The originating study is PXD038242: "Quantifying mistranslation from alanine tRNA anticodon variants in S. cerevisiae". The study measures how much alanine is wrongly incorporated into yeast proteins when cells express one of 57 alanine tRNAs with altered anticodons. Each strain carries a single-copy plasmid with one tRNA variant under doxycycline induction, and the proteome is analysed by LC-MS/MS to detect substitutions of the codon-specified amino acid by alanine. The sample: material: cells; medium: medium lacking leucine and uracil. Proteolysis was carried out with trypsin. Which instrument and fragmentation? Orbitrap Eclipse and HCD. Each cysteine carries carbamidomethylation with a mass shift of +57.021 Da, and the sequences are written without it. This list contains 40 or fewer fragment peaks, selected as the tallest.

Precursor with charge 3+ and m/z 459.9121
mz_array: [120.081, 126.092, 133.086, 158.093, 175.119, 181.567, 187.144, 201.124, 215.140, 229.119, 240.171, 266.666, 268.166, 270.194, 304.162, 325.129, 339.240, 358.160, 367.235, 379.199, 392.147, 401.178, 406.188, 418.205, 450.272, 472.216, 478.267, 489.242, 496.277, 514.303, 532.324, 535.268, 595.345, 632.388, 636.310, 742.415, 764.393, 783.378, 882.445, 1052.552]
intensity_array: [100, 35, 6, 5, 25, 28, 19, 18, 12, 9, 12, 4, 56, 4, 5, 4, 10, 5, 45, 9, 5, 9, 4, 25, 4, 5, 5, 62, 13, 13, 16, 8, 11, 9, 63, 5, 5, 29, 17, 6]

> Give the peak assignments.
y1 175.119
y2 304.162
y3 418.205
y4 489.242
y5 636.310
y6 783.378
y7 882.445
y8 1052.552
b2 229.119
b4 496.277
b5 595.345
b6 742.415
y1-NH3 158.093
y3-NH3 401.178
y4-NH3 472.216
b4-H2O 478.267
a2 201.124
internal PK[Acetyl]-CO 240.171
internal PK[Acetyl] 268.166
internal PK[Acetyl]V 367.235
internal PK[Acetyl]VF 514.303
immonium F 120.081
immonium K(ac)-NH3 126.092

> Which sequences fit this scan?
{"VEPK[Acetyl]VFFANER": "high, 99%"}